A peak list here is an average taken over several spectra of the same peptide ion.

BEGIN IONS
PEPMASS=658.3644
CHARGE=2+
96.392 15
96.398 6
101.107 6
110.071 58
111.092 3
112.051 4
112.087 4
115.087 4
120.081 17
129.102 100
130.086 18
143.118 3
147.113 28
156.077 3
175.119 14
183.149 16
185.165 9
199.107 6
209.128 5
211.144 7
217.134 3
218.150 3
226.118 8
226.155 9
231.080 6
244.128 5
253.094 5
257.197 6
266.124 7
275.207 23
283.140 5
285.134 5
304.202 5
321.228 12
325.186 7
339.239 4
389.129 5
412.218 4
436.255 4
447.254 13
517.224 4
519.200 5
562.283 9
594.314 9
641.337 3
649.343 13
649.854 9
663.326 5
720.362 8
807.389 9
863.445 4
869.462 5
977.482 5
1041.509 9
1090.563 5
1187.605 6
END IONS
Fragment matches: 147.113 y1 +K, 275.207 y2 +K, 447.254 y4 +GD, 562.283 y5 +N(deam), 663.326 y6 +T, 863.445 y8 +SL, 977.482 y9 +N, 1090.563 y10 +L, 1187.605 y11 +P, 594.314 y11++, 226.155 b2 +KP, 339.239 b3 +L, 869.462 b8, 1041.509 b10 +GD, 129.102 y1-H2O, 130.086 y1-NH3, 257.197 y2-H2O, 209.128 b2-NH3, 321.228 b3-H2O, 436.255 b4-NH3, 101.107 a1, 649.343 p-H2O++, 649.854 p-NH3++, 325.186 int. PLN, 389.129 int. TN(deam)GD, 412.218 int. PLNS
Best match: KPLNSLTN(deam)GDKK (0.99)
Calculated monoisotopic mass: 1314.7143 Da
Bonds covered: 9 of 11
Protein: DNA helicase IV (helD, P15038)
Taxon: Escherichia coli
Order taken from the database: S5-L6, G9-D10

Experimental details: The analysed material came from Escherichia coli. Dissociation method: HCD.